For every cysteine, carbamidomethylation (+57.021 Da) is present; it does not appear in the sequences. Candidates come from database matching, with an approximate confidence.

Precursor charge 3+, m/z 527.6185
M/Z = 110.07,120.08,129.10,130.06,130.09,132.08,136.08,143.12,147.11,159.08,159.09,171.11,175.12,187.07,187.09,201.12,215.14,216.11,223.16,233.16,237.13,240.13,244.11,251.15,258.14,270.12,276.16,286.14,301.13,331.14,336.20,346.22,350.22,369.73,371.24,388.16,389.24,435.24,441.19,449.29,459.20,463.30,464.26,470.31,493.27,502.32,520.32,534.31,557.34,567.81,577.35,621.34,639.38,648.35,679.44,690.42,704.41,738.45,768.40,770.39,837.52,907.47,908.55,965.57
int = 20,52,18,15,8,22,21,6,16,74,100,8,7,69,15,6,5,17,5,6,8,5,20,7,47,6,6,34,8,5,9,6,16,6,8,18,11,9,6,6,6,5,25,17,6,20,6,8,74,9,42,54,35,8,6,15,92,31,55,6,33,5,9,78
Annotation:
159.09 → immonium W
965.57 → y9
159.08 → a2
187.07 → b2
258.14 → a3
639.38 → y5
286.14 → b3
837.52 → y7
738.45 → y6
110.07 → immonium H
502.32 → y4
244.11 → int. GW
388.16 → int. SGWG
129.10 → y1-H2O
216.11 → int. GW-CO
147.11 → y1
350.22 → int. VHI
389.24 → y3
336.20 → int. VVH
908.55 → y8
567.81 → y10-NH3^2
130.09 → y1-NH3
171.11 → int. AV
237.13 → int. VH
648.35 → y12^2
301.13 → int. GWG
251.15 → int. HI
369.73 → y6^2
449.29 → int. VVHI
143.12 → int. AV-CO
276.16 → y2
223.16 → int. HI-CO
463.30 → int. VHII
331.14 → int. SGW
Peptide call: DAVSGWGAVVHIIEK (99%)
Modified residues: none
Calculated monoisotopic mass: 1579.8358 Da
Precursor mass error: -1.4 ppm
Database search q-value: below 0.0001
Protein match: Proteasome subunit beta (MEDL_2024, A0A8S3PRZ5)
Location: 178-192
Order not shown by the fragments: D1-A2, S4-W6

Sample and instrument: The biological material was derived from Mytilus edulis. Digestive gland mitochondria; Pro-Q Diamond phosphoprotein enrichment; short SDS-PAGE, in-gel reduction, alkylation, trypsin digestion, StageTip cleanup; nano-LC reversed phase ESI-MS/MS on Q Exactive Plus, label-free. The protein sample was treated with trypsin for digestion.